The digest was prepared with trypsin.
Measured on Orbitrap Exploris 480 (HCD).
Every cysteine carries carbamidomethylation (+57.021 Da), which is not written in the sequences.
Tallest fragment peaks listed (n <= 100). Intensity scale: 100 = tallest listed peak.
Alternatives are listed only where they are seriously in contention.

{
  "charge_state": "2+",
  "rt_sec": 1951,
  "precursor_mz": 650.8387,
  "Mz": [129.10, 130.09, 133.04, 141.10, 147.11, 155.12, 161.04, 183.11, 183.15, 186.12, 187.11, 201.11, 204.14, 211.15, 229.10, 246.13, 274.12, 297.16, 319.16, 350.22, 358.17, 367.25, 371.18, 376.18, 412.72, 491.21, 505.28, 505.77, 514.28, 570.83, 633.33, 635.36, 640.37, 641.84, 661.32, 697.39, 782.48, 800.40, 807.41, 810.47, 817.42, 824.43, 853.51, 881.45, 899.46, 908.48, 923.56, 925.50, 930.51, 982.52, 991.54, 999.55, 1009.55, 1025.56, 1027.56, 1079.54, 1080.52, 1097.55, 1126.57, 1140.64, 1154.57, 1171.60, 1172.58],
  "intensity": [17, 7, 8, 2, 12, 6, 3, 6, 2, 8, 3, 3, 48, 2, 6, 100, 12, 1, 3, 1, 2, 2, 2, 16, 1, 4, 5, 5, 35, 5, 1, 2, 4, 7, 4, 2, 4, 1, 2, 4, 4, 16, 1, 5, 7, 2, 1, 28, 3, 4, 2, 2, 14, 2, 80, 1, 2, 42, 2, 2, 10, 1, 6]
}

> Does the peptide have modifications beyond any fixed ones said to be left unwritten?
Yes. Modification list: deamidation on N10.

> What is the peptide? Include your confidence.
CLPIRGIDGN[+0.9840]GK - confident

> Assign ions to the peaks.
147.11: y1 | 204.14: y2 | 319.16: y3 | 376.18: y4 | 491.21: y5 | 661.32: y7 | 817.42: y8 | 930.51: y9 | 1027.56: y10 | 514.28: y10++ | 1140.64: y11 | 570.83: y11++ | 274.12: b2 | 371.18: b3 | 640.37: b5 | 697.39: b6 | 810.47: b7 | 925.50: b8 | 982.52: b9 | 1097.55: b10 | 1154.57: b11 | 129.10: y1-H2O | 130.09: y1-NH3 | 186.12: y2-H2O | 187.11: y2-NH3 | 358.17: y4-H2O | 800.40: y8-NH3 | 1009.55: y10-H2O | 505.28: y10-H2O++ | 505.77: y10-NH3++ | 908.48: b8-NH3 | 1079.54: b10-H2O | 1080.52: b10-NH3 | 133.04: a1 | 246.13: a2 | 782.48: a7 | 1126.57: a11 | 641.84: precursor-H2O++ | 183.15: internal LP-CO | 211.15: internal LP | 367.25: internal PIR

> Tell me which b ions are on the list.
b2, b3, b5, b6, b7, b8, b9, b10 and b11.

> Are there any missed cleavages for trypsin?
The count is 1, after R5.

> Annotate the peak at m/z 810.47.
That peak, m/z 810.47, is b7: the first 7 residues (CLPIRGI), charge 1+.

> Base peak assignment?
The peak at m/z 246.13 is the ion a2, which here means the first 2 residues (CL), charge 1+, minus CO.